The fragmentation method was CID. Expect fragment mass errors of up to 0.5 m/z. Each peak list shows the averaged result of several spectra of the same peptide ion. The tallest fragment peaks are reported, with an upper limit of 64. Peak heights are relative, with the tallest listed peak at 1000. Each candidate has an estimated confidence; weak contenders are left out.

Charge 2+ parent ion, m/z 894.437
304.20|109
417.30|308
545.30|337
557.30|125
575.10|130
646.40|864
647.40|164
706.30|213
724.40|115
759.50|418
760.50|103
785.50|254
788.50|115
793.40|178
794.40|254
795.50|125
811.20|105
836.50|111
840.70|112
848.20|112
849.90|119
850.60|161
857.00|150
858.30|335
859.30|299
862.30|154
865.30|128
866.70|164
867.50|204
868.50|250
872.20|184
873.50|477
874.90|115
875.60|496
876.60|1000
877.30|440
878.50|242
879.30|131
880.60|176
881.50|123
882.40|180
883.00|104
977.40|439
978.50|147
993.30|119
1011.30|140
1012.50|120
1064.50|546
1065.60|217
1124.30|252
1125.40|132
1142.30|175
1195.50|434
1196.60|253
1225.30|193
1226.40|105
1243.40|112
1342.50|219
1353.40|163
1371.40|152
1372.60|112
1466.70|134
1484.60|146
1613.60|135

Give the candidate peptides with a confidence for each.
SLSGTFMSSMLTQIER (confidence 99%)

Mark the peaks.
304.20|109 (y2)
417.30|308 (y3)
545.30|337 (y4)
557.30|125 (?)
575.10|130 (b6-H2O)
646.40|864 (y5)
647.40|164 (y5 isotope)
706.30|213 (b7-H2O)
724.40|115 (b7)
759.50|418 (y6)
760.50|103 (y6 isotope)
785.50|254 (?)
788.50|115 (?)
793.40|178 (b8-H2O)
794.40|254 (y14 2+)
795.50|125 (?)
811.20|105 (b8)
836.50|111 (?)
840.70|112 (?)
848.20|112 (?)
849.90|119 (?)
850.60|161 (?)
857.00|150 (?)
858.30|335 (?)
859.30|299 (?)
862.30|154 (?)
865.30|128 (?)
866.70|164 (?)
867.50|204 (?)
868.50|250 (?)
872.20|184 (?)
873.50|477 (y7-NH3)
874.90|115 (?)
875.60|496 (?)
876.60|1000 (?)
877.30|440 (?)
878.50|242 (?)
879.30|131 (?)
880.60|176 (?)
881.50|123 (?)
882.40|180 (?)
883.00|104 (?)
977.40|439 (y8)
978.50|147 (y8 isotope)
993.30|119 (?)
1011.30|140 (b10-H2O)
1012.50|120 (?)
1064.50|546 (y9)
1065.60|217 (y9 isotope)
1124.30|252 (?)
1125.40|132 (?)
1142.30|175 (?)
1195.50|434 (y10)
1196.60|253 (y10 isotope)
1225.30|193 (?)
1226.40|105 (?)
1243.40|112 (b12)
1342.50|219 (y11)
1353.40|163 (?)
1371.40|152 (?)
1372.60|112 (?)
1466.70|134 (b14-H2O)
1484.60|146 (b14)
1613.60|135 (b15)

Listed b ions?
b7, b8, b12, b14 and b15.

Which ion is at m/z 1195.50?
The signal at m/z 1195.50 is annotated y10: the last 10 residues (MSSMLTQIER), charge 1+.

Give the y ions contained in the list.
y2, y3, y4, y5, y6, y8, y9, y10, y11 and y14.

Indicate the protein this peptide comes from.
Solute carrier organic anion transporter family member 1A3 (Slco1a3, P70502), residues 34 to 49.